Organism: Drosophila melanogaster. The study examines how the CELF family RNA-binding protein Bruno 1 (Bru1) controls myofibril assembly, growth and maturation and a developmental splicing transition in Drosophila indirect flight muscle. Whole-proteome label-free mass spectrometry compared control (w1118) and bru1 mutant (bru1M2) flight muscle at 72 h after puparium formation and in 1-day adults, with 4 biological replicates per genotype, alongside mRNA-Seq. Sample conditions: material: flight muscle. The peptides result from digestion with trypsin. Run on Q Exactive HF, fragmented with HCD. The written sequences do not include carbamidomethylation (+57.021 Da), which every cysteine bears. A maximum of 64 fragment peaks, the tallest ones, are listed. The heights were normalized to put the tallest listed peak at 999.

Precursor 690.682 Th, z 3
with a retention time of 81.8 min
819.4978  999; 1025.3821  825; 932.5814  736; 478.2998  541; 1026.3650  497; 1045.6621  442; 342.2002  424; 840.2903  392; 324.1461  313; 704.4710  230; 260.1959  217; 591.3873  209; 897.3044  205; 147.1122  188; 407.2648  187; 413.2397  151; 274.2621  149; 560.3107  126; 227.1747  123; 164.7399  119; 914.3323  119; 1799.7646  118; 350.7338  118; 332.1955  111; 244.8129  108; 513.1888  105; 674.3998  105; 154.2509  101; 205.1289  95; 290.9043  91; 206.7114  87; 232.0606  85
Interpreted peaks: y1 +K (147.1122); y2 +L (260.1959); y3 +F (407.2648); y4 +A (478.2998); y5 +I (591.3873); y6 +L (704.4710); y7 +D (819.4978); y8 +L (932.5814); y9 +L (1045.6621); b2 +WH (324.1461); b7 (840.2903); b8 +G (897.3044); b9 +Q (1025.3821); b9++ (513.1888); int LL (227.1747); int IAF (332.1955); int LLD (342.2002); int DLIA (413.2397)
Leading candidate: WHGNDDDGQLLDLIAFLK (prob. 0.99)
Mods: none
Chemical formula: C94H140N24O29
Calculated mass: 2069.0218 Da
Matched intensity: 77%
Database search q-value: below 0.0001
Source protein: Mitochondrial import inner membrane translocase subunit TIM50-C (ttm50, Q9W4V8)
Protein's organism: Drosophila melanogaster
Precursor neutral mass: 2069.024 Da
Order taken from the database: W1-H2, G3-D7